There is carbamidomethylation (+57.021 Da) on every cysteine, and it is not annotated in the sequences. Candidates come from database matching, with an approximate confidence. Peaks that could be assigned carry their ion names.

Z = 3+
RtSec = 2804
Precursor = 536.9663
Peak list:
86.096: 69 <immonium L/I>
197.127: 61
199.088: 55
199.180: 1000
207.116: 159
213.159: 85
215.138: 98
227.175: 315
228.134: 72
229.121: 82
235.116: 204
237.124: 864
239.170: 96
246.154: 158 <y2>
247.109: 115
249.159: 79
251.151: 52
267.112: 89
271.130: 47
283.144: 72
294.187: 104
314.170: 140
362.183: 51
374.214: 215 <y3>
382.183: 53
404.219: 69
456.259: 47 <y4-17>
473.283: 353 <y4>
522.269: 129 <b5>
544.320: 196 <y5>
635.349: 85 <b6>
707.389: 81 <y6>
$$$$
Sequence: AALHELPGLYAVQAR, probability 99%
Modified residues: none; Monoisotopic mass: 1607.8784 Da; Backbone bonds with an ion: 7 of 14; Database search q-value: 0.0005; Measured neutral mass: 1607.877 Da; Order not fixed by the main ion series: A1-E5, P7-L9, A14-R15

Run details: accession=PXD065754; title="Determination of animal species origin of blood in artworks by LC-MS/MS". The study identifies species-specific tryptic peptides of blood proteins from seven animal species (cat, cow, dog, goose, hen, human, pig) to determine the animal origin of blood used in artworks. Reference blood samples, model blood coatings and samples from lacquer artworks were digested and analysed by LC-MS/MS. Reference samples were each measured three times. Conditions of this sample: extract: tryptic peptide digest. Proteins were digested with trypsin. The instrument was timsTOF HT.